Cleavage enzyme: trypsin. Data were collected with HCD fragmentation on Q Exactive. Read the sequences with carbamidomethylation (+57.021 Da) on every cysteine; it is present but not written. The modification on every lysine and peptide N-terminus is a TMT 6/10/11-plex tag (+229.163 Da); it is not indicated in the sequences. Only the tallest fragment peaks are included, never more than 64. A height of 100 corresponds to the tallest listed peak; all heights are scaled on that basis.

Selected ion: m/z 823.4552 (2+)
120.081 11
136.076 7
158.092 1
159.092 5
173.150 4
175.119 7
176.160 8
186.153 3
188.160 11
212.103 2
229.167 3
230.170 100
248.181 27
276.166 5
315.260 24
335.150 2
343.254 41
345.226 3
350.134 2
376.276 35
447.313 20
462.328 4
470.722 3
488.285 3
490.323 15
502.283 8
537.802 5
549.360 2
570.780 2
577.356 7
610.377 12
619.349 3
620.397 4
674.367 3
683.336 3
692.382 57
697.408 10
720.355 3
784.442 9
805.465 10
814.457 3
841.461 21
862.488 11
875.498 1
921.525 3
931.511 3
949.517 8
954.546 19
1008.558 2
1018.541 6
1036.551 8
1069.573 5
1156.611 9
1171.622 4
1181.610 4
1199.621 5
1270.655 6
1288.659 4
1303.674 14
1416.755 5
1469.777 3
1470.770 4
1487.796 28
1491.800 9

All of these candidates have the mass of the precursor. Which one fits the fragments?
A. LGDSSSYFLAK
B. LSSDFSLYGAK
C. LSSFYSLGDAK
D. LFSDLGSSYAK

The answer is LFSDLGSSYAK, option D.

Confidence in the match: 90%
Fragment ions: 230.170 [cleaved tag]; 692.382 [b4]; 343.254 [b1]; 376.276 [y1]; 315.260 [a1]; 841.461 [y6]; 447.313 [y2]; 954.546 [y7]; 490.323 [b2]; 1303.674 [y10]; 610.377 [y3]; 862.488 [b6]; 120.081 [Imm-F]; 805.465 [b5]; 697.408 [y4]; 1156.611 [y9]; 784.442 [y5]; 949.517 [b7]; 1036.551 [b8]; 577.356 [b3]; 136.076 [Imm-Y]; 1018.541 [b8-H2O]; 1270.655 [b10]; 1069.573 [y8]; 1199.621 [b9]; 462.328 [a2]; 1181.610 [b9-H2O]; 1171.622 [a9]; 814.457 [precursor-H2O 2+]; 931.511 [b7-H2O]; 674.367 [b4-H2O]; 921.525 [a7]; 1008.558 [a8]; 350.134 [FSD internal]; 549.360 [a3]